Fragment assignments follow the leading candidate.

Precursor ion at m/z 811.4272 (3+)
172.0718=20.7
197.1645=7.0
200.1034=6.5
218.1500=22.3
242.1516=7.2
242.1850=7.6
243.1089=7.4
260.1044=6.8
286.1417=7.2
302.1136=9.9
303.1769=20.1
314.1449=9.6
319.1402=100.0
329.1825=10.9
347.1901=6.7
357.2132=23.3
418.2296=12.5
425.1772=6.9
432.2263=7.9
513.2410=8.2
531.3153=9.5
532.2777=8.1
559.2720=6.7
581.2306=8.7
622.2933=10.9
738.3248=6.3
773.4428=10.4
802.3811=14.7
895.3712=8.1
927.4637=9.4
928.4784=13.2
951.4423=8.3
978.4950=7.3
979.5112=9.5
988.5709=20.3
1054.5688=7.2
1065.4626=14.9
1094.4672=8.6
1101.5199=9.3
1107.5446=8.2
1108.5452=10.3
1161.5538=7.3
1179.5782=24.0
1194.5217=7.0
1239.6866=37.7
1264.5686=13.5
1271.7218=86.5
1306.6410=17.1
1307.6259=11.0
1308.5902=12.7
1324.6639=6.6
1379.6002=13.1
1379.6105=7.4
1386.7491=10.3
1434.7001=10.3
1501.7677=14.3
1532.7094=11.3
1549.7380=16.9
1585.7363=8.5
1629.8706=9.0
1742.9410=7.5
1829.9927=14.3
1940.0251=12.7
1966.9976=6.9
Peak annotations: nothing assigned
What it could be: none found

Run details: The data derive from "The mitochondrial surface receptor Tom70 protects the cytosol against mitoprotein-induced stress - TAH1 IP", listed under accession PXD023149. This sample is of Saccharomyces cerevisiae origin. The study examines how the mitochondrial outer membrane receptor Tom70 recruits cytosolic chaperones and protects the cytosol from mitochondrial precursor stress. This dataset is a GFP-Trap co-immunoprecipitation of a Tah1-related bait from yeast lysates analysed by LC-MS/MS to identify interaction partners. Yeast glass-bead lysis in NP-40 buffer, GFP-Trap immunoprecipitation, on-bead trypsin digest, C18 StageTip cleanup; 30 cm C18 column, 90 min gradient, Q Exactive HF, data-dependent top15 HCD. Recorded for this sample: material: cell lysate; extract: GFP-Trap immunoprecipitate. The digest was prepared with trypsin. Instrument of acquisition: Q Exactive HF. Charge deconvolution was applied to those fragments whose charge was readable.